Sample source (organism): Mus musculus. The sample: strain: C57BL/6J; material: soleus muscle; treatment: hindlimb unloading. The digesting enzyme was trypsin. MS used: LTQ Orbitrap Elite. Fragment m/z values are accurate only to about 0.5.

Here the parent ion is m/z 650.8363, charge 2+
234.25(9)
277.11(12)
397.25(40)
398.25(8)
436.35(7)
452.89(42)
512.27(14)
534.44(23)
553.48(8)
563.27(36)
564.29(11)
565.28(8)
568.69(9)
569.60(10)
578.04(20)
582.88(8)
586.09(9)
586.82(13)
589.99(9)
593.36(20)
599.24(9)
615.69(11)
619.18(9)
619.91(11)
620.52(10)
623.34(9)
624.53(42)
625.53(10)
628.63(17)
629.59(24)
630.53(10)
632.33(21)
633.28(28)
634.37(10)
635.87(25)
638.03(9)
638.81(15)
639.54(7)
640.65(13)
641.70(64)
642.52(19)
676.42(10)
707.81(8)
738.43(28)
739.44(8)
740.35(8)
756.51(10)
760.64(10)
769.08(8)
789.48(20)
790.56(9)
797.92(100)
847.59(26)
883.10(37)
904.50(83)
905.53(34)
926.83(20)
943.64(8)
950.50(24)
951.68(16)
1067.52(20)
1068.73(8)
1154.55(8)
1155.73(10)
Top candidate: H(cam)RPDLIDYSK
Probability correct: 50%
Competing matches: (cam)-HRPDLIDYSK (confidence 35%); another sequence or form (confidence 15%)
From protein: Alpha-actinin-2 (Actn2, Q9JI91)
Position in protein: 193-202
Protein's organism: Mus musculus
Annotated peaks, taking the likeliest candidate:
234.25: y_2
397.25: y_3
398.25: y_3 iso1
452.89: b_7²⁺
512.27: y_4
563.27: b_4
564.29: b_4 iso1
641.70: parent-H2O²⁺
676.42: b_5
738.43: y_6
739.44: y_6 iso1
789.48: b_6
790.56: b_6 iso1
904.50: b_7
905.53: b_7 iso1
950.50: y_8
951.68: y_8 iso1
1067.52: b_8
1154.55: b_9